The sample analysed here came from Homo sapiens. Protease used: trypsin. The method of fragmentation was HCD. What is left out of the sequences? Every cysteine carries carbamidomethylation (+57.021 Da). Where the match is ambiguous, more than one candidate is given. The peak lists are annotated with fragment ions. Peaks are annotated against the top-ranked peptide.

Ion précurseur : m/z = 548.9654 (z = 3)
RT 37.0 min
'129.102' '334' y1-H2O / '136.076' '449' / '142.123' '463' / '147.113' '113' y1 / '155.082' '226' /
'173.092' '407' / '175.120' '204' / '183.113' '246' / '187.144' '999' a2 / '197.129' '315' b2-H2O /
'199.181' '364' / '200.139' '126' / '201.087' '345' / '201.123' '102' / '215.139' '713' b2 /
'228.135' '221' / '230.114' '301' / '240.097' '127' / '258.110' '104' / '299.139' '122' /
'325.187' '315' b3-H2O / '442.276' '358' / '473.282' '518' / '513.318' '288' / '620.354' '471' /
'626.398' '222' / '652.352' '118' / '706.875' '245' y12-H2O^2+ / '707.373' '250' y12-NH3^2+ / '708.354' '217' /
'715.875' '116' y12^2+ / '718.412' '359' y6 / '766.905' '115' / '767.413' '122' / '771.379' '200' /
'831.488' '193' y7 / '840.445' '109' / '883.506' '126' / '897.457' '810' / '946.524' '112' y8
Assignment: ITQVQEDITNLKDK, probability 0.90
Mods: none; Monoisotopic mass: 1643.8730 Da; Error: +0.8 ppm; Matched intensity: 35%; Protein match: Coiled-coil domain-containing protein 122 (CCDC122, Q5T0U0); Observed mass: 1643.874 Da; Residues whose order the peaks leave open: I1-T2, Q3-E6, T9-D13